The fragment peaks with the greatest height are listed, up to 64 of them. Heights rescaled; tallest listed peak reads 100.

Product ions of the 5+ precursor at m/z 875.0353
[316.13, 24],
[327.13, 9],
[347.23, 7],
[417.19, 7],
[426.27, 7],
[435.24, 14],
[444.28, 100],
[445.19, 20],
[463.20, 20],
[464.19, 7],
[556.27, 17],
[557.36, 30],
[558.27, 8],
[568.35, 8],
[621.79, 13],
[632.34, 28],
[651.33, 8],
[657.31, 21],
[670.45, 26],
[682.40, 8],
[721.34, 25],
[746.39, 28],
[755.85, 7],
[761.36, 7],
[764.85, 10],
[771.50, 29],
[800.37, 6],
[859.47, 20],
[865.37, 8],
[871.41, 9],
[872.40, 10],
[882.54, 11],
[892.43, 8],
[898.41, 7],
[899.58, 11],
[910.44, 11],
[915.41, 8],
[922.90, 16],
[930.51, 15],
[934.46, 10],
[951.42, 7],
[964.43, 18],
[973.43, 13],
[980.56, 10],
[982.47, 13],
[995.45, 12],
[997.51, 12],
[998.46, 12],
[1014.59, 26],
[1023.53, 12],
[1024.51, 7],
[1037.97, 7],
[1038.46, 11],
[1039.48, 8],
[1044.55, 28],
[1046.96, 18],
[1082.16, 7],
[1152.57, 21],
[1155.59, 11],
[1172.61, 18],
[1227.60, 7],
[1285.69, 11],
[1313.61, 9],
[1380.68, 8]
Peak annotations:
  444.28 y4
  557.36 y5
  771.50 y7
  670.45 y6
  1014.59 y9
  721.34 b13(2+)
  657.31 b12(2+)
  445.19 internal-NMAQ
  1046.96 b19(2+)
  964.43 b18-H2O(2+)
  556.27 b10(2+)
  922.90 b17(2+)
  435.24 b4
  973.43 b18(2+)
  621.79 b11(2+)
  1038.46 b19-H2O(2+)+i
  764.85 b14(2+)
  1313.61 b12
  327.13 internal-PND
  651.33 internal-PTAMHI
  426.27 y4-H2O
  755.85 b14-H2O(2+)
  347.23 y3
  1037.97 b19-H2O(2+)
  1082.16 b30(3+)
  464.19 internal-HPND
  898.41 b8
  761.36 b7
Top candidate: TPVHPNDHVNMAQSSNDTFPTAMHISTAIEIDQTLLPSLK
Chance of being right: 0.90
Formula: C189H300N52O63S2; Calculated monoisotopic mass: 4370.1311 Da; Bonds covered: 18 of 39; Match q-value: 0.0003
Likely interfering peptide: EWFLQNAINPAM(+15.99)VAK, charge 2, m/z 874.45; its peaks: b2 316.13, b3 463.20, y6 632.34, y7 746.39, y8 859.47, y9 930.51, y10 1044.55, y11 1172.61, y12 1285.69

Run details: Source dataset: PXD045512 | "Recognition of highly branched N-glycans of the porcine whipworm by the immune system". The sample was prepared from Trichuris suis. Protease: trypsin. MS instrument: Q Exactive.